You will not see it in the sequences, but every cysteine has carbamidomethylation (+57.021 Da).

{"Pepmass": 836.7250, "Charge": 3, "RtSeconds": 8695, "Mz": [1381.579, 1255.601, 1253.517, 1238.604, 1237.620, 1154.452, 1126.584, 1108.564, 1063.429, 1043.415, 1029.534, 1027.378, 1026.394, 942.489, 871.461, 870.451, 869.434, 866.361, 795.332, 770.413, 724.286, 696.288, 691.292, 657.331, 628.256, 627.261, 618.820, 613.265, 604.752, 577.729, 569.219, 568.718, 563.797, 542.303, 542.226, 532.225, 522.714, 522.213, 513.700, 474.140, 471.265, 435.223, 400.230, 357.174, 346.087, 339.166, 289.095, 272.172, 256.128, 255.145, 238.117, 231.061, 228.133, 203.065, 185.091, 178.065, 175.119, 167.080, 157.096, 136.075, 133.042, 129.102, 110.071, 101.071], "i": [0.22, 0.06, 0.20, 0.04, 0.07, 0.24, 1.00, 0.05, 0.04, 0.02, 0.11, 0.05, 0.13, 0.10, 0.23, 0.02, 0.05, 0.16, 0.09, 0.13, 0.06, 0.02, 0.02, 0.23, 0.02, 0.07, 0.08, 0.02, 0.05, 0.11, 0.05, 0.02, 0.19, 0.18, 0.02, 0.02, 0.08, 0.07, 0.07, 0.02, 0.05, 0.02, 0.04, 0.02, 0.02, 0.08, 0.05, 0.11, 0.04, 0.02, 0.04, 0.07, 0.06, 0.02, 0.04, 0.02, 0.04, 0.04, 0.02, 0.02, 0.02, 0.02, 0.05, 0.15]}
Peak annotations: 1126.58 -> y11, 1154.45 -> b11, 871.46 -> y8, 657.33 -> y6, 1381.58 -> b13, 1253.52 -> b12, 563.80 -> y11²⁺, 542.30 -> y5, 866.36 -> b9, 101.07 -> immonium Q, 770.41 -> y7, 1026.39 -> b10, 1029.53 -> y10, 577.73 -> b11²⁺, 272.17 -> y2, 942.49 -> y9, 795.33 -> b8, 618.82 -> y12-H2O²⁺, 627.26 -> b12²⁺, 1237.62 -> y12-NH3, 513.70 -> b10²⁺, 231.06 -> b2, 228.13 -> internal QV, 724.29 -> b7, 110.07 -> immonium H, 1108.56 -> y11-H2O, 289.10 -> internal CQ, 471.27 -> y4, 569.22 -> b6-H2O, 400.23 -> y3, 185.09 -> internal PS, 256.13 -> internal PSA, 167.08 -> internal PS-H2O, 238.12 -> internal PSA-H2O, 175.12 -> y1, 474.14 -> b5, 357.17 -> internal DGAL, 255.15 -> y2-NH3, 157.10 -> internal PS-CO, 346.09 -> b3, 203.07 -> a2, 696.29 -> a7, 133.04 -> immonium C(cam), 568.72 -> b11-H2O²⁺, 691.29 -> b13²⁺
Suggested sequence: DDDGALHAACQVQPSATLDAAQPR with an M+1 precursor, very likely, 90%
Modifications: only the fixed ones
Chemical formula: C102H163N33O39S
Monoisotopic mass: 2506.1507 Da
Share of listed intensity explained: 87%
Bond coverage: 20 of 23
Precursor neutral mass: 2507.153 Da (M+1 peak)

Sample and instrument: Source species: Homo sapiens. The sample: fraction: 10. The digesting enzyme was trypsin. Fragment ions were generated by HCD.